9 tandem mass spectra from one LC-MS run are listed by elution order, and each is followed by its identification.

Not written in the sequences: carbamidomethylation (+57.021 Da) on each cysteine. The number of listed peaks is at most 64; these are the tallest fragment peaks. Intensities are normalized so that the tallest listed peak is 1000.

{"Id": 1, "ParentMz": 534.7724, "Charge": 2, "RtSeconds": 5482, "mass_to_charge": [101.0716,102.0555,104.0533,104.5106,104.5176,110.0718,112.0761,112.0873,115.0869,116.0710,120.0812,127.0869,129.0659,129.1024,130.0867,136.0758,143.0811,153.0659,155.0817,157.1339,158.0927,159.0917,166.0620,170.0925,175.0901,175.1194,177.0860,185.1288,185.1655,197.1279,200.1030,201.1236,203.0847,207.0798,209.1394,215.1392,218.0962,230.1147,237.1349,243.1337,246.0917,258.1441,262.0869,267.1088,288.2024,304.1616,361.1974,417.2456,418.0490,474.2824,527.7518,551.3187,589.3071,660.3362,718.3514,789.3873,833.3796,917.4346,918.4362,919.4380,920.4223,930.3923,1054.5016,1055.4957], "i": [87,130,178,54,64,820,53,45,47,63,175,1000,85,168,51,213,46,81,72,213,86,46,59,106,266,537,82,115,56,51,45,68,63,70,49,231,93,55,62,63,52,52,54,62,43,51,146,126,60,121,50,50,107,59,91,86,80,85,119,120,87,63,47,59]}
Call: ALM(ox)ADYLQK
Reliability: 0.90
Theoretical neutral mass: 1067.5321 Da
Precursor error: -1.8 ppm
Matched intensity: 15%
Taxon: Bordetella bronchiseptica
Annotated peaks: y(4) = 551.3187, b(2) +AL = 185.1288, y(1)-H2O = 129.1024, y(1)-NH3 = 130.0867, y(2)-NH3 = 258.1441, a(2) = 157.1339, Imm-Q = 101.0716, Imm-M = 104.0533, Imm-Y = 136.0758
Probable co-eluting peptide: M(ox)SDEDIWR (2+), giving y(1) = 175.1194, y(2) = 361.1974, y(3) = 474.2824, y(4) = 589.3071, y(5) = 718.3514, y(6) = 833.3796

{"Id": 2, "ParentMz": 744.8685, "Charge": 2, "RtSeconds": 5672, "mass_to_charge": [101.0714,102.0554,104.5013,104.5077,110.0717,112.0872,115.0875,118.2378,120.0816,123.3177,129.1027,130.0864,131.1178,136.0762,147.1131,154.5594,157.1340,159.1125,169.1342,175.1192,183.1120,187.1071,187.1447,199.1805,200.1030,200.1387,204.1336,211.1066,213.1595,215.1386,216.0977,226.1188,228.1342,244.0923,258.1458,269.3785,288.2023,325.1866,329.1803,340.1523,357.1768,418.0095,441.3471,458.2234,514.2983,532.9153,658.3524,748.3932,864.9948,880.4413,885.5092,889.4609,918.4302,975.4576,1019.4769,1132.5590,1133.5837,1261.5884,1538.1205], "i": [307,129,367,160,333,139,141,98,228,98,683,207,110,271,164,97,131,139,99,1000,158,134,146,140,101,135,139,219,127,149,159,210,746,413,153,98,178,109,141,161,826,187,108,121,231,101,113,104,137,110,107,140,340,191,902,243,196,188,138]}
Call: INEITGNNTELDR
Reliability: 0.90
Theoretical neutral mass: 1487.7216 Da
Precursor error: +0.6 ppm
Matched intensity: 39%
Taxon: Bordetella bronchiseptica
Annotated peaks: y(1) +R = 175.1192, y(8) = 918.4302, y(9) +T = 1019.4769, y(10) +I = 1132.5590, b(2) +IN = 228.1342, b(3) +E = 357.1768, b(2)-NH3 = 211.1066, b(3)-NH3 = 340.1523, a(2) = 200.1387, a(3) = 329.1803, int. NEIT = 458.2234, Imm-E = 102.0554, Imm-R-NH3 = 112.0872

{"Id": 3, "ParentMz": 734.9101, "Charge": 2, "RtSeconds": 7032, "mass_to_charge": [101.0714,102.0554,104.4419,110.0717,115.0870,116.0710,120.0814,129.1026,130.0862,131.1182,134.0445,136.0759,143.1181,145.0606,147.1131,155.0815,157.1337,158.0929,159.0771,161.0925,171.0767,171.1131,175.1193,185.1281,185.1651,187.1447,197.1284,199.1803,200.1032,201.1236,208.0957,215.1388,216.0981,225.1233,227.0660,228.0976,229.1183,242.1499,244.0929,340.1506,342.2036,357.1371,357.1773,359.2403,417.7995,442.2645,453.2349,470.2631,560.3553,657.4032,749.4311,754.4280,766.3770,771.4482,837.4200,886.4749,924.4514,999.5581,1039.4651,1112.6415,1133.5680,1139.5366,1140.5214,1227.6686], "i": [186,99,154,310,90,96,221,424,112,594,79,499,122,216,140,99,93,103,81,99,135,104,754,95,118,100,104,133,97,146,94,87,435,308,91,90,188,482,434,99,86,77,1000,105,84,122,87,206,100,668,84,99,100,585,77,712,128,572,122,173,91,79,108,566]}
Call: LQDLLDNPGSLKR
Reliability: 0.99
Theoretical neutral mass: 1467.8045 Da
Precursor error: +0.8 ppm
Matched intensity: 60%
Taxon: Bordetella bronchiseptica
Annotated peaks: y(1) +R = 175.1193, y(5) = 560.3553, y(6) +P = 657.4032, y(7) +N = 771.4482, y(8) +D = 886.4749, y(9) +L = 999.5581, y(10) +L = 1112.6415, y(11) +D = 1227.6686, b(2) +LQ = 242.1499, b(3) +D = 357.1773, b(4) +L = 470.2631, y(1)-NH3 = 158.0929, y(7)-NH3 = 754.4280, b(2)-NH3 = 225.1233, b(3)-NH3 = 340.1506, b(4)-NH3 = 453.2349, a(4) = 442.2645, int. GS = 145.0606, int. PG = 155.0815, int. SL = 201.1236, int. QD-CO = 216.0981, int. DL = 229.1183, int. QD = 244.0929, int. DLL = 342.2036, Imm-Q = 101.0714

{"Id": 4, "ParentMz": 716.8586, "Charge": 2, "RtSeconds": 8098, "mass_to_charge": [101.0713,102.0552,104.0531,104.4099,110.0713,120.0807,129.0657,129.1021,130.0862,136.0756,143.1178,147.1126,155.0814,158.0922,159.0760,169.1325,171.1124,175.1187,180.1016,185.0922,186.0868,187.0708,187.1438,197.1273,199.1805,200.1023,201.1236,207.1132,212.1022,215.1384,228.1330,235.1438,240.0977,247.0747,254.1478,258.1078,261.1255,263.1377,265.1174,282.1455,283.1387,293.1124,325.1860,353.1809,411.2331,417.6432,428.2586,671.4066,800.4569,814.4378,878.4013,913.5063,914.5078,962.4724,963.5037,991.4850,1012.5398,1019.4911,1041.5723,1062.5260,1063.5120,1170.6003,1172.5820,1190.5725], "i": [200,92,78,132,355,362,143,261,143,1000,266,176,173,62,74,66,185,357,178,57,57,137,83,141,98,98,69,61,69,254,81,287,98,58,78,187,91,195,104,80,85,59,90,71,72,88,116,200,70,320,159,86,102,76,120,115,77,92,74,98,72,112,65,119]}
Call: EIGAALCESEVVR
Reliability: 0.90
Theoretical neutral mass: 1431.7028 Da
Precursor error: -0.1 ppm
Matched intensity: 15%
Taxon: Bordetella bronchiseptica
Annotated peaks: y(1) +R = 175.1187, y(7) = 878.4013, y(8) +L = 991.4850, y(9) +A = 1062.5260, y(11) +GA = 1190.5725, y(1)-NH3 = 158.0922, b(3)-H2O = 282.1455, b(4)-H2O = 353.1809, a(1) = 102.0552, a(2) = 215.1384

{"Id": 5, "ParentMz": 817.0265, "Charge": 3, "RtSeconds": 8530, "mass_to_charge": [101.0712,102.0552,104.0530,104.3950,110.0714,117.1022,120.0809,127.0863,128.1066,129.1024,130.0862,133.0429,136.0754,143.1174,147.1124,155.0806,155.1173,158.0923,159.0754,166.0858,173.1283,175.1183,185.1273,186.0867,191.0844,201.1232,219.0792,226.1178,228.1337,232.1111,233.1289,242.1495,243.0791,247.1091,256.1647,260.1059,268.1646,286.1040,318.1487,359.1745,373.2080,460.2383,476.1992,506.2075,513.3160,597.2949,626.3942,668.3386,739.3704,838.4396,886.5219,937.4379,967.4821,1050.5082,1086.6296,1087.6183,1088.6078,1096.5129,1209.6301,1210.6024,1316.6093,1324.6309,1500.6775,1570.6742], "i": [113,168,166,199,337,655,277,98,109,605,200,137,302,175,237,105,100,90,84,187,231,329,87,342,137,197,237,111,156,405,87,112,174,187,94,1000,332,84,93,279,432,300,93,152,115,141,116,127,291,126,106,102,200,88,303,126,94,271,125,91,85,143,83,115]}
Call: VCVM(ox)ASSEGGMDIEEVAAHSPEK
Reliability: 0.90
Lower-ranked matches: VCVMASSEGGM(ox)DIEEVAAHSPEK (0.10)
Too few site-determining ions to place the modification firmly.
Theoretical neutral mass: 2448.0607 Da
Precursor error: -1.2 ppm
Matched intensity: 46%
Taxon: Bordetella bronchiseptica
Annotated peaks for the first candidate: y(1) +K = 147.1124, y(3) +PE = 373.2080, y(4) +S = 460.2383, y(5) +H = 597.2949, y(6) +A = 668.3386, y(7) +A = 739.3704, y(8) +V = 838.4396, y(9) +E = 967.4821, y(10) +E = 1096.5129, y(12) +DI = 1324.6309, b(2) +VC = 260.1059, b(3) +V = 359.1745, b(4) +M(ox) = 506.2075, y(1)-H2O = 129.1024, y(1)-NH3 = 130.0862, a(2) = 232.1111, int. VAA = 242.1495, int. VM(ox)A = 318.1487, Imm-E = 102.0552, Imm-M = 104.0530, Imm-H = 110.0714, Imm-C(cam) = 133.0429

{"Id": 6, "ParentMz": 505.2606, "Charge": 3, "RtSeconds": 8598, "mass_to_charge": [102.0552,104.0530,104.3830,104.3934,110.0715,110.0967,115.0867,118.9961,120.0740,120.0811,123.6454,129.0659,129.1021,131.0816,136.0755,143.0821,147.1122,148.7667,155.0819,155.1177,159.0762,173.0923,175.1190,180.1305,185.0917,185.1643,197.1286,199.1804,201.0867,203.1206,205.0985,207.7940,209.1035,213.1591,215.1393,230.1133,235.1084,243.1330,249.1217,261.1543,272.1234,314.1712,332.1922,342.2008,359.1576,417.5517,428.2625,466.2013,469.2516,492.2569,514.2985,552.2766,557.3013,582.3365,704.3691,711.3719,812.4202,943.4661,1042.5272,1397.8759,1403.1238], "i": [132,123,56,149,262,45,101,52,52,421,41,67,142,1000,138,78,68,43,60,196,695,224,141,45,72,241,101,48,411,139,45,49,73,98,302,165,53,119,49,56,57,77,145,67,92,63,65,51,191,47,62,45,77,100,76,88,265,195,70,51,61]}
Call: SAAEIVMTELHAGGK
Reliability: 0.99
Theoretical neutral mass: 1512.7606 Da
Precursor error: -0.4 ppm
Matched intensity: 69%
Taxon: Bordetella bronchiseptica
Annotated peaks: y(1) +K = 147.1122, y(3) +GG = 261.1543, y(3)^2+ = 131.0816, y(4) +A = 332.1922, y(5) +H = 469.2516, y(6) +L = 582.3365, y(7) +E = 711.3719, y(8) +T = 812.4202, y(9) +M = 943.4661, y(10) +V = 1042.5272, b(2) +SA = 159.0762, b(3) +A = 230.1133, b(4) +E = 359.1576, y(1)-H2O = 129.1021, int. AA-CO = 115.0867, int. AG = 129.0659, int. AA = 143.0821, int. AE-CO = 173.0923, int. IV-CO = 185.1643, int. AE = 201.0867, int. HA = 209.1035, int. IV = 213.1591, int. EI-CO = 215.1393, int. EI = 243.1330, int. AAE = 272.1234, int. AEI = 314.1712, int. EIV = 342.2008, Imm-E = 102.0552, Imm-M = 104.0530, Imm-H = 110.0715

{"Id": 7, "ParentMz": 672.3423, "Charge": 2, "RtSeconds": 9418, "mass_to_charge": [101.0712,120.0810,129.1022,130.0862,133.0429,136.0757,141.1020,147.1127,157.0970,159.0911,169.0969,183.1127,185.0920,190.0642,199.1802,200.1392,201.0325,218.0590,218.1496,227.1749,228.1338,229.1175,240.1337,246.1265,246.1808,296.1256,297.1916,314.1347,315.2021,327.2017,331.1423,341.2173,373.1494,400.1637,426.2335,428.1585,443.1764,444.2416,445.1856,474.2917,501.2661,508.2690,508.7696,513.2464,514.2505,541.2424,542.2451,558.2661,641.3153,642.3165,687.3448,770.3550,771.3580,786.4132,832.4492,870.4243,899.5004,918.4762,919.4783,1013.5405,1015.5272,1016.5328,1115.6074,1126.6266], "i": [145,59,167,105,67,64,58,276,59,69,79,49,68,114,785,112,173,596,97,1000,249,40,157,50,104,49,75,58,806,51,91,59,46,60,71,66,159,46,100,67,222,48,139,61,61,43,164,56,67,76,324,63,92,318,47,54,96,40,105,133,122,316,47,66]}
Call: GCLNIVWGEPAK
Reliability: 0.99
Theoretical neutral mass: 1342.6704 Da
Precursor error: -0.2 ppm
Matched intensity: 46%
Taxon: Bordetella bronchiseptica
Annotated peaks: y(1) +K = 147.1127, y(2) +A = 218.1496, y(3) +P = 315.2021, y(4) +E = 444.2416, y(5) +G = 501.2661, y(6) +W = 687.3448, y(7) +V = 786.4132, y(8) +I = 899.5004, y(9) +N = 1013.5405, y(10) +L = 1126.6266, b(2) +GC = 218.0590, b(3) +L = 331.1423, b(4) +N = 445.1856, b(5) +I = 558.2661, y(1)-H2O = 129.1022, y(1)-NH3 = 130.0862, y(2)-H2O = 200.1392, y(3)-H2O = 297.1916, y(4)-H2O = 426.2335, b(4)-NH3 = 428.1585, b(5)-NH3 = 541.2424, a(2) = 190.0642, int. NIV = 327.2017, int. LNI = 341.2173, int. WGE = 373.1494, Imm-C(cam) = 133.0429, Imm-W = 159.0911

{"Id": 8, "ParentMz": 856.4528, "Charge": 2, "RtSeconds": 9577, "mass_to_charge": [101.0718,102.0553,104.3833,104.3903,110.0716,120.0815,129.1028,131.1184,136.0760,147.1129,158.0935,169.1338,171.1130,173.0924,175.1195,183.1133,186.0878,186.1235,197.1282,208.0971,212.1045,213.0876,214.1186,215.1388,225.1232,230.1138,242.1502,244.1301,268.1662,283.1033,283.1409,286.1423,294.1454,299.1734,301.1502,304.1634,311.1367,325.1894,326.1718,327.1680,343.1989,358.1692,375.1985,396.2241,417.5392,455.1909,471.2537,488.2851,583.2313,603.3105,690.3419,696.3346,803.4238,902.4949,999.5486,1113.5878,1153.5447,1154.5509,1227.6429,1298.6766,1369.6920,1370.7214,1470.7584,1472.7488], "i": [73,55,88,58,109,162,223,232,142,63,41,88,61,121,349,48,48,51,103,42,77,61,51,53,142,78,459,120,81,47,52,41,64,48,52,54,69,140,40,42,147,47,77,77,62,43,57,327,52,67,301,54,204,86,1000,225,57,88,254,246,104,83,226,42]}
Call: LQTAANNPVLSDLAER
Reliability: 0.99
Theoretical neutral mass: 1710.8901 Da
Precursor error: +0.6 ppm
Matched intensity: 71%
Taxon: Bordetella bronchiseptica
Annotated peaks: y(1) +R = 175.1195, y(2) +E = 304.1634, y(3) +A = 375.1985, y(4) +L = 488.2851, y(5) +D = 603.3105, y(6) +S = 690.3419, y(7) +L = 803.4238, y(8) +V = 902.4949, y(9) +P = 999.5486, y(10) +N = 1113.5878, y(11) +N = 1227.6429, y(12) +A = 1298.6766, y(13) +A = 1369.6920, y(14) +T = 1470.7584, b(2) +LQ = 242.1502, b(3) +T = 343.1989, y(1)-NH3 = 158.0935, y(3)-NH3 = 358.1692, y(4)-NH3 = 471.2537, b(2)-NH3 = 225.1232, b(3)-H2O = 325.1894, b(3)-NH3 = 326.1718, b(4)-H2O = 396.2241, b(7)-NH3 = 696.3346, int. PV-CO = 169.1338, int. TA = 173.0924, int. AN = 186.0878, int. PV = 197.1282, int. NP = 212.1045, int. QT = 230.1138, int. TAA = 244.1301, int. QTA-H2O = 283.1409, int. QTA = 301.1502, Imm-Q = 101.0718, Imm-E = 102.0553

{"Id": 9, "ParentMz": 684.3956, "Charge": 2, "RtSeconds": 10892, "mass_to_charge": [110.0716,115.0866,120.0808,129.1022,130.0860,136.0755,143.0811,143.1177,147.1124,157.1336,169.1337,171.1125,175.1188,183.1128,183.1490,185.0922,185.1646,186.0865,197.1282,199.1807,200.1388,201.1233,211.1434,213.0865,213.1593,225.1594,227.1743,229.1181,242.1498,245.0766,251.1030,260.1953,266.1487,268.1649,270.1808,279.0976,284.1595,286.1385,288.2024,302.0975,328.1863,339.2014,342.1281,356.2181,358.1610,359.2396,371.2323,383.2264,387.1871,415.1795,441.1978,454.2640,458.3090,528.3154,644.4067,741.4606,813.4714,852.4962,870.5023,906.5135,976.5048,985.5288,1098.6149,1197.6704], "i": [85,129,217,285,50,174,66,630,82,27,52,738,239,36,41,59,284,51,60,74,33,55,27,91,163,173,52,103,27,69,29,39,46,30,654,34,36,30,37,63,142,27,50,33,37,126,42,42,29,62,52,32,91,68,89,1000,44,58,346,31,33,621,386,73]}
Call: GIVLDEPSVVAIR
Reliability: 0.99
Theoretical neutral mass: 1366.7820 Da
Precursor error: -3.9 ppm
Matched intensity: 71%
Taxon: Bordetella bronchiseptica
Annotated peaks: y(1) +R = 175.1188, y(2) +I = 288.2024, y(3) +A = 359.2396, y(4) +V = 458.3090, y(6) +SV = 644.4067, y(7) +P = 741.4606, y(7)^2+ = 371.2323, y(8) +E = 870.5023, y(9) +D = 985.5288, y(10) +L = 1098.6149, b(2) +GI = 171.1125, b(3) +V = 270.1808, y(8)-H2O = 852.4962, a(2) = 143.1177, int. PS = 185.0922, int. IV-CO = 185.1646, int. LD-CO = 201.1233, int. IV = 213.1593, int. LD = 229.1181, int. DE = 245.0766, int. PSV-H2O = 266.1487, int. PSV = 284.1595, int. VLD = 328.1863, int. DEP = 342.1281, int. LDE = 358.1610, int. PSVV = 383.2264, int. PSVVA = 454.2640

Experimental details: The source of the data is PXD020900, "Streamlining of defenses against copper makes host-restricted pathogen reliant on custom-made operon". Origin (species): Bordetella bronchiseptica. Recorded for this sample: material: cells; medium: Stainer-Scholte medium. Proteins were subjected to digestion with trypsin. The measurements were made on Q Exactive.